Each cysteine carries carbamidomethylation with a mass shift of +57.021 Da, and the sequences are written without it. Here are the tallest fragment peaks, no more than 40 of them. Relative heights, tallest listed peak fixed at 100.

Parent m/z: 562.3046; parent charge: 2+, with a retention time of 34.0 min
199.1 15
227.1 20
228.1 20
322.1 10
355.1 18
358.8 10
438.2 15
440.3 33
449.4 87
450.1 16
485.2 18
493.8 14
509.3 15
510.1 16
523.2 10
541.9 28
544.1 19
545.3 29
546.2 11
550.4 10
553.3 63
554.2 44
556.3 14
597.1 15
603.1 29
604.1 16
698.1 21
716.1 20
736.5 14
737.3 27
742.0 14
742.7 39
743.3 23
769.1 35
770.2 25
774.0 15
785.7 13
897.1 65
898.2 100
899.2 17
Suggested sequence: IIQATSFESK
Chance of being right: 0.99
Alternative assignments: none close
Modified residues: none | Elemental formula: C50H82N12O17 | Calculated monoisotopic mass: 1122.5921 Da | Cleavages seen: 5 of 9 | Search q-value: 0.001 | Stretches of unproven order: F7-K10
Labelled peaks:
199.1 15 a2
227.1 20 b2
228.1 20 ?
322.1 10 ?
355.1 18 b3
358.8 10 ?
438.2 15 ?
440.3 33 ?
449.4 87 y8^2
450.1 16 ?
485.2 18 ?
493.8 14 ?
509.3 15 b5-H2O
510.1 16 y4
523.2 10 ?
541.9 28 ?
544.1 19 ?
545.3 29 ?
546.2 11 ?
550.4 10 ?
553.3 63 parent-H2O^2
554.2 44 ?
556.3 14 ?
597.1 15 y5
603.1 29 ?
604.1 16 ?
698.1 21 y6
716.1 20 ?
736.5 14 ?
737.3 27 ?
742.0 14 ?
742.7 39 ?
743.3 23 b7-H2O
769.1 35 y7
770.2 25 ?
774.0 15 ?
785.7 13 ?
897.1 65 y8
898.2 100 ?
899.2 17 ?

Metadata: Proteins were subjected to digestion with trypsin. Fragmentation used: CID. Expect fragment mass errors of up to 0.5 m/z.